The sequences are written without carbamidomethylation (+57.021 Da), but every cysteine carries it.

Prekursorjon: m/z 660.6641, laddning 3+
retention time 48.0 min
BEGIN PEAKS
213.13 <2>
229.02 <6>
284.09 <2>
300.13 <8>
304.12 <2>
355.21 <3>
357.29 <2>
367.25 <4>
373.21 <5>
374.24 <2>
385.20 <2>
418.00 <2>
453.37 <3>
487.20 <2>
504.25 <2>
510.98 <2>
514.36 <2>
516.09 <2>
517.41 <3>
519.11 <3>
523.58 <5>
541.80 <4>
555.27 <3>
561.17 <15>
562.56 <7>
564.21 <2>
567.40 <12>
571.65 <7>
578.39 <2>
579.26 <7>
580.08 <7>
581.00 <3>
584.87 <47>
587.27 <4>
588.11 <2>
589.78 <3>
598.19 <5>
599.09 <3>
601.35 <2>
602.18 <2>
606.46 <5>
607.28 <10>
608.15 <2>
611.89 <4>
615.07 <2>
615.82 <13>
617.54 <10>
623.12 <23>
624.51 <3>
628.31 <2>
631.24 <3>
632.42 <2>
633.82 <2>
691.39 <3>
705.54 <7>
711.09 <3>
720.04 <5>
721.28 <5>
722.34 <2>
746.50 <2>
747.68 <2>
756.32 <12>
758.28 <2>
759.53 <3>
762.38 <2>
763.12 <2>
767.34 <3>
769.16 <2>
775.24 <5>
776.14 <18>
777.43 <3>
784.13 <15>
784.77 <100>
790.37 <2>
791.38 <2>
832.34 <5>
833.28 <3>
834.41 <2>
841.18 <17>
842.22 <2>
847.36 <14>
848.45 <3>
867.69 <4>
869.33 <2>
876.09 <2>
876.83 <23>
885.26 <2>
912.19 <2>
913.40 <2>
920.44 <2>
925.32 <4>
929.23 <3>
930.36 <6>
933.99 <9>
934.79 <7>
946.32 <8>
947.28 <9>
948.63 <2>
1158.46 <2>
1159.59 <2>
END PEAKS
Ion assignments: y2 (304.12) | y5 (561.17) | y8 (847.36) | y13²⁺ (756.32) | y14²⁺ (784.77) | y15²⁺ (841.18) | y16²⁺ (876.83) | y16³⁺ (584.87) | y17²⁺ (933.99) | y17³⁺ (623.12) | b2 (229.02) | b3 (300.13) | b10²⁺ (567.40) | y6-NH3 (631.24) | y7 or y14-NH3²⁺ (776.14) | y8 iso1 (848.45)
Candidates, best first:
#1 IDAIGTKRYDAQSGAERE: confident
Precursor mass error: -0.2 ppm
Matched intensity: 51%
Bonds covered: 8 of 17
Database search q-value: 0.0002
From protein: 26S proteasome regulatory subunit 4 homolog (mts2, P36612)
Protein's organism: Schizosaccharomyces pombe
Observed mass: 1978.970 Da

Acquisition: Sample species: Schizosaccharomyces pombe OY26. Conditions of this sample: strain: oy26; material: whole cell lysate; extract: in-gel digest with GluC. Proteolytic enzyme: Glu-C. The mass spectrometer used was LTQ Orbitrap Elite, with CID as the fragmentation method. Low-resolution MS/MS; allow 0.5 m/z on fragment masses.